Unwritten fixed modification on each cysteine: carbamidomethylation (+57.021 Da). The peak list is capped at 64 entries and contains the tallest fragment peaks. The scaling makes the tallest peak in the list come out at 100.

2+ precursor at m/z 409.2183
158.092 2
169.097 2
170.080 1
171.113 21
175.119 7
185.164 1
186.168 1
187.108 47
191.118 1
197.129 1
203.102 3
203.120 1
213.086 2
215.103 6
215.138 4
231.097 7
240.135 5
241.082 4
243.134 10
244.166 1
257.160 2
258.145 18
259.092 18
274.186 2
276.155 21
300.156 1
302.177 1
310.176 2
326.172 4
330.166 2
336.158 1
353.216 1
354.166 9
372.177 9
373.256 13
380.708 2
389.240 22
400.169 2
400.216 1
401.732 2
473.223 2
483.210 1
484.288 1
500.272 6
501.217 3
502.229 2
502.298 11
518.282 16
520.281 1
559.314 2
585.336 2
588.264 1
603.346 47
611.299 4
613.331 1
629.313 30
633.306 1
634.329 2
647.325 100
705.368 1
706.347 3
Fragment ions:
m/z 647.325: y5
m/z 629.313: y5-H2O
m/z 389.240: y3
m/z 171.113: b2
m/z 276.155: y2
m/z 259.092: internal-EE
m/z 258.145: y2-H2O
m/z 518.282: y4
m/z 243.134: internal-IE
m/z 372.177: internal-IEE
m/z 354.166: internal-IEE-H2O
m/z 231.097: internal-EE-CO
m/z 500.272: y4-H2O
m/z 241.082: internal-EE-H2O
m/z 215.138: internal-IE-CO
m/z 501.217: internal-EELE
m/z 380.708: y6++
m/z 300.156: b3
m/z 400.216: parent-H2O++
Rank 1: GIEELEK
Estimated probability: 50%
Close rivals: GLEELEK (confidence 50%)
The sequence fits with Ile and with Leu.

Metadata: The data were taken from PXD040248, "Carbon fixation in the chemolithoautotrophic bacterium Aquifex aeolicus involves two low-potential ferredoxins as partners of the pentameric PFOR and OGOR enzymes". The material is from Aquifex aeolicus. Peptides were produced with trypsin as the protease. Tandem mass spectra were obtained on Q Exactive by means of HCD fragmentation.